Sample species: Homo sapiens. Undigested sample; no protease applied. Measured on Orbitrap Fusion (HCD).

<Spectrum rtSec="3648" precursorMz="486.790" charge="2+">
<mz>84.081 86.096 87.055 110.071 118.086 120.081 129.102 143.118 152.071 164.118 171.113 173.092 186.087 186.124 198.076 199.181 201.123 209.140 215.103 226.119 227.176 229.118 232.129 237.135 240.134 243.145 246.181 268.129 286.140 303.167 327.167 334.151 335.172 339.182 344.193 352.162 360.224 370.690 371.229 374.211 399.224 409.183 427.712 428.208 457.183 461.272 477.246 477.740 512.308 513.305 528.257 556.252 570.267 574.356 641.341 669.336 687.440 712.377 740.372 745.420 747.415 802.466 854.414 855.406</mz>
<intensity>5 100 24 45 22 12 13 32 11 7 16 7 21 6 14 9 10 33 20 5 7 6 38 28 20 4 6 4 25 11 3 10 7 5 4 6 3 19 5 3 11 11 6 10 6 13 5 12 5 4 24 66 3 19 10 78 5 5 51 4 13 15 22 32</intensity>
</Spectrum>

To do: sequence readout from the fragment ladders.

A precursor at m/z 486.790 with charge 2+ means a neutral mass of 971.565 Da.

y ladder, read from the C-terminal end, beginning with water plus a proton (19.018):
y1 118.086: +99.068 = V
y2 246.181: +128.095 = K
y3 360.224: +114.043 = N
y4 461.272: +101.048 = T
y5 574.356: +113.084 = L/I
y6 687.440: +113.084 = L/I
y7 802.466: +115.026 = D
The whole peptide (MH+) lies 170.11 above the last y ion, matching a gap (could be A + V, or G + L/I, in either order)

Stepping through the b ions from the N-terminus, beginning from a proton (1.007):
b2 171.113: +170.106 = a gap (could be A + V, or G + L/I, in either order)
b3 286.140: +115.027 = D
b4 399.224: +113.084 = L/I
b5 512.308: +113.084 = L/I

What the steps support is [170.106 Da]DLLTNKV; they leave the rest open. Read L as L or I.

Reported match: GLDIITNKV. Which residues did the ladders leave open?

- GL: calculated 170.106, observed 170.106
Its calculated mass is 971.565 Da, and the precursor gives 971.565.

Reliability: 98%
Interpreted peaks:
  86.096 L/I immonium
  143.118 a2
  286.140 b3
  87.055 N immonium
  118.086 y1
  574.356 y5
  171.113 b2
  802.466 y7
  461.272 y4
  399.224 b4
  246.181 y2
  687.440 y6
  371.229 a4
  84.081 K-NH3 immonium
  512.308 b5
  268.129 b3-H2O
  344.193 int(TNK)
  360.224 y3
Likely interfering peptide: HVDGFIANV, charge 2, m/z 486.25; its peaks: y2 232.129, b2 237.135, y3 303.167, b3 352.162, b4 409.183, b5 556.252, b6 669.336, b7 740.372, b8 854.414